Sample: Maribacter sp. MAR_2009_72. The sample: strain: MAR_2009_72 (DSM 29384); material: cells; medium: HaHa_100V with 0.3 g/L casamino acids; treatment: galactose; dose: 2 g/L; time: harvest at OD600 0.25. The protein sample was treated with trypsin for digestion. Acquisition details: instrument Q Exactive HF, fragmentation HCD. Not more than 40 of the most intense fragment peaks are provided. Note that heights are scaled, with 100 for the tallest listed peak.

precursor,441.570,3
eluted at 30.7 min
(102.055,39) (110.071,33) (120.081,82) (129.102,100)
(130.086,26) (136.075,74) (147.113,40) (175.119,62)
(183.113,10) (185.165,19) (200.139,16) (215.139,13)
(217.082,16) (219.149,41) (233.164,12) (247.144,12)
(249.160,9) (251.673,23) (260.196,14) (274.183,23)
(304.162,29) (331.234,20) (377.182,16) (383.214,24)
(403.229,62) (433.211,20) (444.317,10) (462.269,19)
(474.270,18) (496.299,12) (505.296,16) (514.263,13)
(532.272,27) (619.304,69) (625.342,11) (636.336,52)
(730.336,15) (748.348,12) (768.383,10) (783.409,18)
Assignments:
  175.119 y_1
  304.162 y_2
  403.229 y_3
  532.272 y_4
  619.304 y_5
  748.348 y_6
  462.269 b_4
  514.263 y_4-H2O
  730.336 y_6-H2O
  102.055 Imm-E
  136.075 Imm-Y
Ranking:
1) IKGYIESEVER 0.99
Intensity explained: 37% | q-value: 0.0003 | Precursor neutral mass: 1321.688 Da